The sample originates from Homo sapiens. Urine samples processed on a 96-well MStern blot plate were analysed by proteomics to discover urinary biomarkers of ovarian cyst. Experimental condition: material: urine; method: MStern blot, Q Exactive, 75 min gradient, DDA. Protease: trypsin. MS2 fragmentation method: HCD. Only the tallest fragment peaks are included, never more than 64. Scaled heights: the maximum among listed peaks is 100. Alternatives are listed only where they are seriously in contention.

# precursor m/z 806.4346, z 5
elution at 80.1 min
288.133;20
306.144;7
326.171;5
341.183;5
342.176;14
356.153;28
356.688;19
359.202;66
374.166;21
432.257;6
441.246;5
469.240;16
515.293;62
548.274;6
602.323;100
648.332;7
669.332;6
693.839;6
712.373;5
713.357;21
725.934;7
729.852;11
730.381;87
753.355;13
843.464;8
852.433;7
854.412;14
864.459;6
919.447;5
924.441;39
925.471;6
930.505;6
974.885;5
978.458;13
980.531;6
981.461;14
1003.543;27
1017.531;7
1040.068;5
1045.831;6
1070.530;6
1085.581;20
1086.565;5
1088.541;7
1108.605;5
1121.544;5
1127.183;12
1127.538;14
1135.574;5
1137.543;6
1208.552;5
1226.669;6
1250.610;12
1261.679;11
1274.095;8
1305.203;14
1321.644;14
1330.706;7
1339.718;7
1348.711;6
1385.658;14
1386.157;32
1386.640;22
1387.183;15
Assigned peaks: 602.323 y6, 730.381 y7, 359.202 y3, 515.293 y5, 713.357 y7-NH3, 356.688 y7-H2O²⁺, 469.240 b9-H2O²⁺, 342.176 y3-NH3, 843.464 y8, 1017.531 y10, 306.144 internal-YAA, 930.505 y9, 712.373 y7-H2O, 341.183 internal-SGVP, 441.246 y4-NH3
Candidate: ASQGIRNDLGWYQQKPGKAPKRLIYAASSLQSGVPSR
Confidence: 0.60
Other contenders: none close
Observed mass: 4027.137 Da